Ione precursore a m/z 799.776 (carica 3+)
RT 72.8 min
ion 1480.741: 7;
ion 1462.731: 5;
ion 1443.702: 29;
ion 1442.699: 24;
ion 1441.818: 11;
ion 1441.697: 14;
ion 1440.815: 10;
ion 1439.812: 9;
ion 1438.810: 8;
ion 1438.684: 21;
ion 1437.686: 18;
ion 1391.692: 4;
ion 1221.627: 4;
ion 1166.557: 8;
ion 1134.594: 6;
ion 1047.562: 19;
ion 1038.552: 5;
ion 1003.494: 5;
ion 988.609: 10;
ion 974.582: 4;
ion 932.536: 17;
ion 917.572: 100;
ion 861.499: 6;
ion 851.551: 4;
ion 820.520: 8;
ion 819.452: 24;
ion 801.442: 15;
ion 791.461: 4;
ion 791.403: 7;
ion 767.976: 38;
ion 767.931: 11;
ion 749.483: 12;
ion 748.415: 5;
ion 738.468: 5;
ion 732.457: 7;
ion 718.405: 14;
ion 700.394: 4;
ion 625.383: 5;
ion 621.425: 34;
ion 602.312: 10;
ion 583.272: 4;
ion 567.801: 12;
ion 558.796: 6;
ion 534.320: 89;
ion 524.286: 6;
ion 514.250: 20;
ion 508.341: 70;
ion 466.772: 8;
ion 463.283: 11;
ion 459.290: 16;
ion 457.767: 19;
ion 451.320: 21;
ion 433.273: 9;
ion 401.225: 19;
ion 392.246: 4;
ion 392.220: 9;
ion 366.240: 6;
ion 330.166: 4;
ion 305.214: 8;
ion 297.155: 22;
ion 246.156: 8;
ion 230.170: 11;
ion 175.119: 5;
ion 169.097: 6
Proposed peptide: [+304.2071]-SAAPSTLDSSSTAPAQLGK[+304.2071] - 0.99
Modified residues: a TMTpro tag on the N-terminus and a TMTpro tag on K19 | Formula: C90[13C]14H175N23[15N]4O36 | Theoretical neutral mass: 2396.3044 Da | Share of listed intensity explained: 60% | Backbone bonds with an ion: 16 of 18 | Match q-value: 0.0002 | Species: Homo sapiens | Measured neutral mass: 2396.306 Da
Fragment annotation: 917.572 is y6 | 534.320 is b3 | 508.341 is y2 | 621.425 is y3 | 819.452 is b6 | 297.155 is int. PAQ | 451.320 is y1 | 514.250 is int. PSTLD | 1047.562 is b8 | 932.536 is b7 | 459.290 is y6^2+ | 801.442 is b6-18 | 718.405 is b5 | 749.483 is y4 | 463.283 is b2 | 988.609 is y7 | 820.520 is y5 | 305.214 is intact tag | 1480.741 is b13 | 732.457 is y4-17 | 1134.594 is b9 | 169.097 is int. AP | 1462.731 is b13-18 | 1391.692 is b12-18 | 1221.627 is b10 | 791.461 is a6 | 700.394 is b5-18 | 330.166 is int. TLD | 392.246 is b1

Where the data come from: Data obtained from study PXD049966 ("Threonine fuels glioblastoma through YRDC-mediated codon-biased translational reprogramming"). The biological material was derived from Homo sapiens. Recorded for this sample: strain: GSC456; material: glioblastoma stem cells; health: glioblastoma; fraction: 04. Enzyme used for proteolysis: trypsin. The instrument in this experiment was Orbitrap Fusion Lumos; ions were fragmented by HCD.